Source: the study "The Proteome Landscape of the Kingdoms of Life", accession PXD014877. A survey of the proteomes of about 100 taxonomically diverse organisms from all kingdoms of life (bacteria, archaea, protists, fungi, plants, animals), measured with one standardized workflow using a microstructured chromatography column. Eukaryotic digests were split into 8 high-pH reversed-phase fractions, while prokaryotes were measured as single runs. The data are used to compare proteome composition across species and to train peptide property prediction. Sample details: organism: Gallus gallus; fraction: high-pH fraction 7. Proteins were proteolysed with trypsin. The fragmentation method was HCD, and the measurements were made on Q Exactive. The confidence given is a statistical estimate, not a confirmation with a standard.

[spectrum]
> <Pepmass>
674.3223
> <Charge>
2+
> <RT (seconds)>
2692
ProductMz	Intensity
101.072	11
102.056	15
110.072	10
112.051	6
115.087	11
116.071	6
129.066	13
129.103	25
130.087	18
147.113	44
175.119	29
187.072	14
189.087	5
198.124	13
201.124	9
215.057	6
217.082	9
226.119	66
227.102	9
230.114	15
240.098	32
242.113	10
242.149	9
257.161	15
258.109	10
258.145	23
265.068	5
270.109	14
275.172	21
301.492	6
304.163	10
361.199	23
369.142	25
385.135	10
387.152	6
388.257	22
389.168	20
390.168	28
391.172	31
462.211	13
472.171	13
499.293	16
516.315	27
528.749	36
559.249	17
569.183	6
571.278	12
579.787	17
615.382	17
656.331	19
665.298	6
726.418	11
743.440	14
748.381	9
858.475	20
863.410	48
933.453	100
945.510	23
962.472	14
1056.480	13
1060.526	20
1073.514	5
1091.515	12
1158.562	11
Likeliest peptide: EGTDSDQVQLQK [0.99]
Modified residues: none; Monoisotopic mass: 1346.6314 Da; Mass error: -1.0 ppm; Backbone bonds with an ion: 10 of 11; Observed mass: 1346.630 Da
Assignments: 147.113 [y1], 275.172 [y2], 388.257 [y3], 516.315 [y4], 615.382 [y5], 743.440 [y6], 858.475 [y7], 945.510 [y8], 1060.526 [y9], 187.072 [b2], 129.103 [y1-H2O], 130.087 [y1-NH3], 257.161 [y2-H2O], 258.145 [y2-NH3], 499.293 [y4-NH3], 726.418 [y6-NH3], 270.109 [b3-H2O], 385.135 [b4-H2O], 472.171 [b5-H2O], 102.056 [a1], 101.072 [immonium Q]